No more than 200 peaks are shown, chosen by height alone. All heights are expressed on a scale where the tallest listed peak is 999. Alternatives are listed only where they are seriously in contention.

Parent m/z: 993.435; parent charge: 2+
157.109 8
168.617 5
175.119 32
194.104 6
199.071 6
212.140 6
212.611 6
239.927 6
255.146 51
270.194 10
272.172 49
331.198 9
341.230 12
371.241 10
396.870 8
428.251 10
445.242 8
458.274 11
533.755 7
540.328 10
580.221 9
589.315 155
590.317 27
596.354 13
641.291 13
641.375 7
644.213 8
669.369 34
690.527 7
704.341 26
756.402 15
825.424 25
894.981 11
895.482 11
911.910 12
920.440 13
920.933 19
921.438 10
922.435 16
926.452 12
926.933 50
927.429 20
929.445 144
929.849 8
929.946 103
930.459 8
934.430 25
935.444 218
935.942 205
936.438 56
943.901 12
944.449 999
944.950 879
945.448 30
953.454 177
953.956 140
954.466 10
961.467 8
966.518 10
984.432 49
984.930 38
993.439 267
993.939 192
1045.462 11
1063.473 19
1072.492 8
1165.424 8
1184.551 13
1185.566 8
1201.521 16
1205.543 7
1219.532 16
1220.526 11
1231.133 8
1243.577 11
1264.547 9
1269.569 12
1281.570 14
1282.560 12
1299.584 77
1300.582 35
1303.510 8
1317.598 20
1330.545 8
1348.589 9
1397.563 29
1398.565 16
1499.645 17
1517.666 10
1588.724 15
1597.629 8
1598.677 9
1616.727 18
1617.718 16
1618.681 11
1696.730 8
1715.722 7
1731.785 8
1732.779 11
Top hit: RLAAQESS[Phospho]ETEDMSVPR - fairly confident / RLAAQES[Phospho]SETEDMSVPR - doubtful
The fragments leave the site open.
Modifications: phosphorylation on S8; Theoretical neutral mass: 1984.8561 Da; Backbone bonds with an ion: 13 of 16; Observed mass: 1984.855 Da
Annotation (best match): 944.449: precursor-H3PO4++ | 944.950: precursor-H3PO4++ M+1 | 993.439: precursor++ | 993.939: precursor++ M+1 | 589.315: y5 | 1299.584: b12-H3PO4 | 255.146: y2-NH3 | 984.432: precursor-H2O++ | 272.172: y2 | 984.930: precursor-H2O++ M+1 | 1300.582: b12-H3PO4 M+1 | 669.369: b6 | 175.119: y1 | 945.448: precursor-H3PO4++ M+2 | 1397.563: b12 | 590.317: y5 M+1 | 704.341: y6 | 825.424: b8-H3PO4 | 934.430: y8 | 1063.473: y9 | 1616.727: b15-H3PO4 | 1398.565: b12 M+1 | 1617.718: b15-H3PO4 M+1 | 1219.532: y11-H3PO4 | 756.402: b7 | 1184.551: b11-H3PO4 | 341.230: b3 | 458.274: y4 | 1045.462: y9-H2O | 1220.526: y11-H3PO4 M+1 | 1732.779: y16-H3PO4 M+1 | 1517.666: b14-H3PO4 | 540.328: b5 | 371.241: y3 | 270.194: b2 | 1731.785: y16-H3PO4 | 1185.566: b11-H3PO4 M+1 | 1597.629: b14-H2O | 157.109: y1-H2O | 641.375: a6

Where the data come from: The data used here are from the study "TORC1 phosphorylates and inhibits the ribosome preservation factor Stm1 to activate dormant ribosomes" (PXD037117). Species listed for the study: Saccharomyces cerevisiae and Homo sapiens. Recorded for this sample: extract: phosphopeptides (Fe(III)-IMAC enrichment). Instrument for these spectra: Orbitrap Fusion Lumos.